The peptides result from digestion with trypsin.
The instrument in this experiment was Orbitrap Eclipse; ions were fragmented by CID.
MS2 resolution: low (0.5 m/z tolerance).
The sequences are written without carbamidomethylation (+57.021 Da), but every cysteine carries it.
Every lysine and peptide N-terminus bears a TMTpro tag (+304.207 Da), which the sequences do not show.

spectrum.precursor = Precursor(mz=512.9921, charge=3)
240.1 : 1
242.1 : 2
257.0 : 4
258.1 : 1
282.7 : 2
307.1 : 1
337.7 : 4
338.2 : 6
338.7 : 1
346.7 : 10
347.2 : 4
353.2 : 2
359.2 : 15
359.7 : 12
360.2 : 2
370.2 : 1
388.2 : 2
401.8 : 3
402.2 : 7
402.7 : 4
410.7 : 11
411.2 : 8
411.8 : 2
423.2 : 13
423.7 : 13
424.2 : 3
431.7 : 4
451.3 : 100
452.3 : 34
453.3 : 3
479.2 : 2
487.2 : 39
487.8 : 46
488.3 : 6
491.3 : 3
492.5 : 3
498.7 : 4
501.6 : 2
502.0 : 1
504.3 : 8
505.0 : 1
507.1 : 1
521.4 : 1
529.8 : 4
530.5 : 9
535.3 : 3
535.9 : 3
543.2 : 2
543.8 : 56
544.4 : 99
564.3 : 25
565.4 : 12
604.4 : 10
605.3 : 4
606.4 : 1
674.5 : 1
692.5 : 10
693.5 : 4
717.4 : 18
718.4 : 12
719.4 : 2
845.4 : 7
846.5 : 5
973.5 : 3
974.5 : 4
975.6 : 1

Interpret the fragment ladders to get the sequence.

The neutral mass is 1535.954 Da for the 3+ precursor at m/z 512.9921.

y ions read from the C-terminal end; the starting point is water plus a proton (19.018):
y1 451.3: +432.3 = K(+304.21)
y2 564.3: +113.0 = L/I
y3 692.5: +128.2 = Q
Remaining mass between the last y ion and MH+: 844.5 = a stretch that the mass alone does not identify

From the N-terminus, the b series, with one proton (1.007) as its origin:
b(n) 491.3: +490.3 = possibly W, or A + D, or E + G, or S + V, after taking off the terminal +304.21 (order not shown)
b(n) 604.4: +113.1 = L/I
b(n) 717.4: +113.0 = L/I
b(n) 845.4: +128.0 = Q
b(n) 973.5: +128.1 = Q
Final b -> MH+ less water: 545.5 = possibly K(+304.21) + L/I (order not shown)

Combined: (490.3 Da)LLQQLK. These steps give only the mass of each gap. L stands for leucine or isoleucine, which have the same mass.

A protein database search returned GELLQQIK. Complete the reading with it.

[TMTpro]-GE weighs 490.271, for the gap of 490.3.
The peptide's calculated mass is 1535.953 Da.

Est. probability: 0.99
Annotated peaks: 346.7 y3++ | 359.2 b4++ | 410.7 y4++ | 423.7 b5++ | 451.3 y1 | 452.3 y1 isotope | 487.8 b6++ | 491.3 b2 | 543.8 b7++ | 564.3 y2 | 565.4 y2 isotope | 604.4 b3 | 605.3 b3 isotope | 692.5 y3 | 693.5 y3 isotope | 717.4 b4 | 845.4 b5 | 973.5 b6